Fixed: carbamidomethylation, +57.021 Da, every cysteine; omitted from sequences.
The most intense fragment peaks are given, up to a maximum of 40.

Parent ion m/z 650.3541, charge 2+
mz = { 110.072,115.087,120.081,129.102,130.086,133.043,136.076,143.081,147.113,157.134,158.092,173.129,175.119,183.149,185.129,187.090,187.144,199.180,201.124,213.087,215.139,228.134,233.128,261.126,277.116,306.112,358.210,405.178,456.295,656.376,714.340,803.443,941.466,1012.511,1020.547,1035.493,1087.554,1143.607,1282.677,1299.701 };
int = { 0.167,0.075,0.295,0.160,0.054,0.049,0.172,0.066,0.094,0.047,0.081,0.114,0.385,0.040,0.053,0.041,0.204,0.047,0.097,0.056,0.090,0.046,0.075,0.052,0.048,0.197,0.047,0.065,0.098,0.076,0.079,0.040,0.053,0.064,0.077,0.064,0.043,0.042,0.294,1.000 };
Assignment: RDEQ(deam)ALLNALR
Confidence: medium
Alternative assignments: RDEQALLN(deam)ALR (very low)
Positional isomers that this scan does not fully resolve.
Precursor neutral mass: 1298.694 Da
Assigned peaks for the first candidate:
175.119 y1
1143.607 y10
714.340 b6
941.466 b8
1012.511 b9
158.092 y1-17
1299.701 p

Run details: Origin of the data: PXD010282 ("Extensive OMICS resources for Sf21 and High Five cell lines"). Species in the dataset: Spodoptera frugiperda and Trichoplusia ni. Protease: trypsin. The software merged each recognised isotope cluster into one peak at charge 1.